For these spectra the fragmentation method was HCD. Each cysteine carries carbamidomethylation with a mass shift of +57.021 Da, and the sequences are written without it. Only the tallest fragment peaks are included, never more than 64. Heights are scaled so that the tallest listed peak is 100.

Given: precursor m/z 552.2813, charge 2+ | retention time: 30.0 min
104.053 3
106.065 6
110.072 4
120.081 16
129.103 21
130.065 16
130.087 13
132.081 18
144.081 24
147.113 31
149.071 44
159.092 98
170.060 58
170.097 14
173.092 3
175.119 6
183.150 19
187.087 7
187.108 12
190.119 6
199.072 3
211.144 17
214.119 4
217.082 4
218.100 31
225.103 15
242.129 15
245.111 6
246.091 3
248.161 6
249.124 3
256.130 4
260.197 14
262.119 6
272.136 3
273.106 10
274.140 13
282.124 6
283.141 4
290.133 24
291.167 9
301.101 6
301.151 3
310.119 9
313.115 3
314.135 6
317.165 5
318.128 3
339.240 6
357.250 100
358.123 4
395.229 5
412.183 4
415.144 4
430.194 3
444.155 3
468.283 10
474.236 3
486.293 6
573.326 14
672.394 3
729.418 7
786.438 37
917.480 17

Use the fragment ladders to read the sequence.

Precursor m/z = 552.2813, charge = 2+, neutral mass = 1102.548 Da.

Starting from water plus a proton (19.018), the y series reads from the C-terminus:
y1 147.113: +128.095 = K
y2 260.197: +113.084 = L/I
y3 357.250: +97.053 = P
y4 486.293: +129.043 = E
y5 573.326: +87.033 = S
y6 672.394: +99.068 = V
y7 729.418: +57.024 = G
y8 786.438: +57.020 = G
y9 917.480: +131.042 = M
Intact peptide (MH+) less the final y ion: 186.08 = W

Result: WMGGVSEPLK, 1102.548 Da (calculated). These steps cannot tell L from I.

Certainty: near certain
Peak identities: 104.053 imm(M) | 129.103 y(1)-H2O | 130.087 y(1)-NH3 | 147.113 y(1) | 159.092 imm(W) | 183.150 PL-CO internal | 187.108 VS internal | 199.072 SE-H2O internal | 211.144 PL internal | 214.119 GGV internal | 217.082 SE internal | 246.091 MGG internal | 260.197 y(2) | 290.133 a(2) | 301.151 GGVS internal | 314.135 SEP internal | 318.128 b(2) | 339.240 y(3)-H2O | 357.250 y(3) | 468.283 y(4)-H2O | 486.293 y(4) | 573.326 y(5) | 672.394 y(6) | 729.418 y(7) | 786.438 y(8) | 917.480 y(9)